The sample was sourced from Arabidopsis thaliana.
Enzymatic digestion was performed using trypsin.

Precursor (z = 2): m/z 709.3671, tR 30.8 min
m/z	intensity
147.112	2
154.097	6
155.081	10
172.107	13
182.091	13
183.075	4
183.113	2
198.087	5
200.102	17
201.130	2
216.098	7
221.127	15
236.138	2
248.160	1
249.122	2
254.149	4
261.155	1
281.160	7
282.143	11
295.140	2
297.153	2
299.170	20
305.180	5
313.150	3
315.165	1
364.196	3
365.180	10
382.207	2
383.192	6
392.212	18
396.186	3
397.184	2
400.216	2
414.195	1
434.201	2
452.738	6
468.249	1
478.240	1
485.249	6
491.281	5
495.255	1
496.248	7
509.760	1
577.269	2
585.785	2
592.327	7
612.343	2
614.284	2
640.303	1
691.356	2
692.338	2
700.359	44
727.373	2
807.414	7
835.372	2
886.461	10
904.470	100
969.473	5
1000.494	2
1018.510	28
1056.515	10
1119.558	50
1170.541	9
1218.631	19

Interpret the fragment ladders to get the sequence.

A precursor at m/z 709.3671 with charge 2+ means a neutral mass of 1416.720 Da.

Stepping through the y ions from the C-terminus, beginning from water plus a proton (19.018):
y1 147.112: +128.094 = K
y2 248.160: +101.048 = T
y3 305.180: +57.020 = G
y4 392.212: +87.032 = S
y5 491.281: +99.069 = V
y6 592.327: +101.046 = T
y8 807.414: +215.087 = a gap, perhaps N + T, or Q + S
y9 904.470: +97.056 = P
y10 1018.510: +114.040 = N
y11 1119.558: +101.048 = T
y12 1218.631: +99.073 = V
Gap between the last y ion and the whole peptide (MH+): 199.10 = a gap, perhaps A + Q

b series, reading in from the N-terminus, initial value a proton (1.007):
b2 200.102: +199.095 = a gap, perhaps A + Q
b3 299.170: +99.068 = V
b4 400.216: +101.046 = T

Reading, N- to C-terminus: [199.095]VTNP[215.087]TVSGTK (unresolved stretches are given as masses).

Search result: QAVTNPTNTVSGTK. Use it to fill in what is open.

199.095 Da is QA, whose residues add up to 199.096.
215.087 Da is TN, whose residues add up to 215.091.
Calculated mass 1416.721 Da; observed 1416.720 Da.

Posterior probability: 99%
Marked peaks: 147.112 = y(1), 172.107 = a(2), 182.091 = b(2)-H2O, 183.075 = b(2)-NH3, 198.087 = int(TN-H2O), 200.102 = b(2), 216.098 = int(TN), 248.160 = y(2), 281.160 = b(3)-H2O, 282.143 = b(3)-NH3, 295.140 = int(TNP-H2O), 297.153 = int(VTN-H2O), 299.170 = b(3), 305.180 = y(3), 313.150 = int(TNP), 315.165 = int(VTN), 382.207 = b(4)-H2O, 383.192 = b(4)-NH3, 392.212 = y(4), 400.216 = b(4), 414.195 = int(TNPT), 452.738 = y(9) 2+, 491.281 = y(5), 496.248 = b(5)-H2O, 509.760 = y(10) 2+, 592.327 = y(6), 700.359 = prec-H2O 2+, 807.414 = y(8), 886.461 = y(9)-H2O, 904.470 = y(9), 1000.494 = y(10)-H2O, 1018.510 = y(10), 1119.558 = y(11), 1218.631 = y(12)